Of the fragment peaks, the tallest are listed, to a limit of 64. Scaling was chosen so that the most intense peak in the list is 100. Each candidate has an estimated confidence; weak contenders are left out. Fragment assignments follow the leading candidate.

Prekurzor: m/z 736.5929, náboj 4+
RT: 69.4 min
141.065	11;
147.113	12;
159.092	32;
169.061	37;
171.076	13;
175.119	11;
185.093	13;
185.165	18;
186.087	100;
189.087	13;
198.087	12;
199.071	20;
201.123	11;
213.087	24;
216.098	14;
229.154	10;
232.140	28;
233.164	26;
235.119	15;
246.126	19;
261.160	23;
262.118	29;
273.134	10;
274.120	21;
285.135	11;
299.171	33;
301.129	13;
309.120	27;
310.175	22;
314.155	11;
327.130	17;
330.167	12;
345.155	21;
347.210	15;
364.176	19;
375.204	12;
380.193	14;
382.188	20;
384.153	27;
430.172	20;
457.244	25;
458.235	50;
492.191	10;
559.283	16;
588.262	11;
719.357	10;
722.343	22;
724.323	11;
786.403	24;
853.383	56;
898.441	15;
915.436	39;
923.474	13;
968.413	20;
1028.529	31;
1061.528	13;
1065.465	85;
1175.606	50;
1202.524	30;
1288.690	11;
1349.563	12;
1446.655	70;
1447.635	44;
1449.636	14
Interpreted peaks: 159.092: imm(W), 175.119: y1, 189.087: a2, 199.071: b2-H2O, 232.140: y2, 262.118: int(GGF), 327.130: b3-H2O, 375.204: int(GGFL), 380.193: int(ELH), 382.188: int(HPF), 384.153: b4-H2O, 430.172: int(NWE), 458.235: y4, 559.283: y5, 722.343: y6, 853.383: y7, 968.413: y8, 1065.465: y9, 1202.524: y10, 1446.655: y12
Best hit: ESQGGFLVNWELHPFHPDMYTPEGR
Estimated confidence: 0.90
Matched intensity: 39% | Bond coverage: 10 of 24 | Order taken from the database: E1-H13, P14-F15, P22-E23

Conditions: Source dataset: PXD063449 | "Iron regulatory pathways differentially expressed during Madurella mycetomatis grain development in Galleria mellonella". The origin of the sample is Madurella mycetomatis. Experimental condition: strain: MM55; material: mycelia; treatment: iron limitation; time: 7 days; medium: iron-deplete yeast nitrogen base with glucose and glutamine, pH 6.5; extract: SDS lysate, FASP tryptic digest. The proteins were cleaved with trypsin. MS/MS on Q Exactive, fragmentation by HCD.